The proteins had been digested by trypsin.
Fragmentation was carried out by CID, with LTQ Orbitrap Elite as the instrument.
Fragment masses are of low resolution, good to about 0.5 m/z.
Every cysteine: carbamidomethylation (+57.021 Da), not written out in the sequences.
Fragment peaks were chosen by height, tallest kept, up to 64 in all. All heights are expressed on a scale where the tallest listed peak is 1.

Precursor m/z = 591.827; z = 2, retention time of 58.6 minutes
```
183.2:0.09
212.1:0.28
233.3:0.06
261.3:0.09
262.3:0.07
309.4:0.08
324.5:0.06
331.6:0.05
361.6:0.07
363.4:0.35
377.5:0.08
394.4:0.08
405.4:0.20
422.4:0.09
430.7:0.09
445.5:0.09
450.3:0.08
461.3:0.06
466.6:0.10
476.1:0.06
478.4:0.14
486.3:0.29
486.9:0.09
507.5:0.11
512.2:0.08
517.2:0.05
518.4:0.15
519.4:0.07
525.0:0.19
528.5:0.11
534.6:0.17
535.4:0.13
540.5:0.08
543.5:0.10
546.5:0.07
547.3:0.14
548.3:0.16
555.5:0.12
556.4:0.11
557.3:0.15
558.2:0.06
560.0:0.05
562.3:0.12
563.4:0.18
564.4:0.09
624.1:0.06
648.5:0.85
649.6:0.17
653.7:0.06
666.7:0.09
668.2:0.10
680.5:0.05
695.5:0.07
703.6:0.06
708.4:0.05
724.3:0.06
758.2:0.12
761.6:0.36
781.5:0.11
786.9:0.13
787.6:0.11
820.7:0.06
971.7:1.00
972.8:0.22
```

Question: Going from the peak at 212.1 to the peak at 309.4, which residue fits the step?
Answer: Peak-to-peak difference 97.3; matches proline (P), residue mass 97.1.

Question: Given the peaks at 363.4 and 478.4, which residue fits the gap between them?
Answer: Delta = 115.0; match: aspartate (D) (residue mass 115.0).

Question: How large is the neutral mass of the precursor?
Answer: A neutral mass of 1181.639 Da follows from (m/z − 1.00728) × 2.

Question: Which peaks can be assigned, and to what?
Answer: 212.1 [b2]; 309.4 [b3]; 363.4 [y3]; 394.4 [a4]; 405.4 [b4-NH3]; 422.4 [b4]; 461.3 [y4-NH3]; 478.4 [y4]; 507.5 [a5]; 518.4 [b5-NH3]; 519.4 [b5-NH3 13C]; 543.5 [y10++]; 648.5 [y6]; 649.6 [y6 13C]; 761.6 [y7]; 820.7 [b8]; 971.7 [y9]; 972.8 [y9 13C]

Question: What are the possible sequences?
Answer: PNPLLGLDSTR [almost certain]

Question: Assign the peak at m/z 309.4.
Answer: m/z 309.4 is identified as b3, representing the first 3 residues (PNP), charge 1+.

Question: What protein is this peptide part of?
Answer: BerH2-scFv-hpRNase (B0AZK4), residues 422 to 432.

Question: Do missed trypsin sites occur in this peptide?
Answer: None were missed.

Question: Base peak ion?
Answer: The identity of the m/z 971.7 peak is y9: the last 9 residues (PLLGLDSTR), charge 1+.